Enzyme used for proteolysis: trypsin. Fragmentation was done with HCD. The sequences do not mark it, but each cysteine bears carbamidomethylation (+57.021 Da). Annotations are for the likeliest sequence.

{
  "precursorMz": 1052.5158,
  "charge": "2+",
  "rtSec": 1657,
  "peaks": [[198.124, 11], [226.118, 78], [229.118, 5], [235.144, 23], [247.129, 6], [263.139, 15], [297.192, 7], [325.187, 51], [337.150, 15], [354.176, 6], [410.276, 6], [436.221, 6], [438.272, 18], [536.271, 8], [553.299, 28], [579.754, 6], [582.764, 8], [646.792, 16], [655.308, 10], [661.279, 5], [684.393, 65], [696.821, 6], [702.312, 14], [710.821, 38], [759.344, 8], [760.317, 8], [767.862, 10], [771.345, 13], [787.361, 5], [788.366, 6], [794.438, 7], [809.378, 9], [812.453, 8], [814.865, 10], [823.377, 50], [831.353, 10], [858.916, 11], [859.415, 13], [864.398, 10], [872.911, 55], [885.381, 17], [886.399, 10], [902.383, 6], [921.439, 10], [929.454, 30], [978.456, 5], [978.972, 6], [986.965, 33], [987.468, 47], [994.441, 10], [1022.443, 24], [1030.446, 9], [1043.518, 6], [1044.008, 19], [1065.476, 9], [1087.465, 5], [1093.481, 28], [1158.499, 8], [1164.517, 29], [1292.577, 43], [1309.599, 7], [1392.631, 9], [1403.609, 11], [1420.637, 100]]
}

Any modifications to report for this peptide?
Negative.

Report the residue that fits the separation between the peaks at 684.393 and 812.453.
The difference is 128.060, which corresponds to glutamine (Q), residue mass 128.059.

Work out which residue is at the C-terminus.
Leucine or isoleucine [L/I].

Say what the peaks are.
247.13 [y(2)+], 684.39 [y(6)+], 812.45 [y(7)+], 263.14 [b(2)+], 771.35 [b(7)+], 885.38 [b(8)+], 1022.44 [b(9)+], 1093.48 [b(10)+], 1164.52 [b(11)+], 582.76 [b(11)++], 1292.58 [b(12)+], 646.79 [b(12)++], 1420.64 [b(13)+], 710.82 [b(13)++], 759.34 [b(14)++], 823.38 [b(15)++], 872.91 [b(16)++], 929.45 [b(17)++], 986.97 [b(18)++], 229.12 [y(2)-H2O+], 794.44 [y(7)-H2O+], 1403.61 [b(13)-NH3+], 702.31 [b(13)-NH3++], 814.87 [b(15)-NH3++], 864.40 [b(16)-NH3++], 978.46 [b(18)-NH3++], 235.14 [a(2)+], 1043.52 [p-H2O++], 1044.01 [p-NH3++], 198.12 [internal QP-CO], 226.12 [internal QP], 325.19 [internal PQV], 354.18 [internal QQP], 438.27 [internal PQVL], 553.30 [internal PQVLD], 987.47 [b(18)++ 13C]

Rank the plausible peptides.
VYAGNEHNHAAQQPQVLDI, almost certain, 99%

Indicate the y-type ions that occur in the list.
y2, y6 and y7.

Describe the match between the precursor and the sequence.
Theory gives m/z 1052.5140; the error is then +1.7 ppm.

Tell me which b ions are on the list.
b2, b7, b8, b9, b10, b11, b12, b13, b14, b15, b16, b17 and b18.

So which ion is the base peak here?
m/z 1420.637 = b(13)+; the first 13 residues (VYAGNEHNHAAQQ), charge 1+.